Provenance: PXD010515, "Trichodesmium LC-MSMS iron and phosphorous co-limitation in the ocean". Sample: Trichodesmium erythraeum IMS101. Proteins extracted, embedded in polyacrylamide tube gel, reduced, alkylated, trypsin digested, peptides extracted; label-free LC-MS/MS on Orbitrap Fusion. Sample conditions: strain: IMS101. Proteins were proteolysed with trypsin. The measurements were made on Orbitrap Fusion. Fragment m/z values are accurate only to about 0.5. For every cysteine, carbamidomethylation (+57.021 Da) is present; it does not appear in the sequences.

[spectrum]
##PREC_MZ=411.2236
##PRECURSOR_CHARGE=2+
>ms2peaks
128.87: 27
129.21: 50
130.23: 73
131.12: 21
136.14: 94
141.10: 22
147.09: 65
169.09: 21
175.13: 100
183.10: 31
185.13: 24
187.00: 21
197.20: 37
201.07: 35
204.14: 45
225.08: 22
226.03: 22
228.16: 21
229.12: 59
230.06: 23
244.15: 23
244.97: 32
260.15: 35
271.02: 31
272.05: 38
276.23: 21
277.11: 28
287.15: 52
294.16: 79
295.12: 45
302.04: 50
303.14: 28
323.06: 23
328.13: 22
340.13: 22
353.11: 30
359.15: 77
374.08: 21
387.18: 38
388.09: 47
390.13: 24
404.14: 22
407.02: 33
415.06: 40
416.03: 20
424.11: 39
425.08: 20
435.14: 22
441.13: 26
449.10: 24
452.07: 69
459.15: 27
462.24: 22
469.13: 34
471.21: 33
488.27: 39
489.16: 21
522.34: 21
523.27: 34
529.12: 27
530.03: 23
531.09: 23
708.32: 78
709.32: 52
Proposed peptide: LGEDLFK
ID confidence: firm, 99%
Elemental formula: C38H60N8O12
Calculated mass: 820.4331 Da
Mass error: -0.5 ppm
Share of listed intensity explained: 17%
Precursor neutral mass: 820.433 Da
Order not shown by the fragments: G2-E3
Peak assignments: 147.09 y(1) | 272.05 a(3) | 276.23 y(2)-H2O | 277.11 y(2)-NH3 | 294.16 y(2) | 390.13 y(3)-NH3 | 415.06 b(4) | 522.34 y(4) | 708.32 y(6)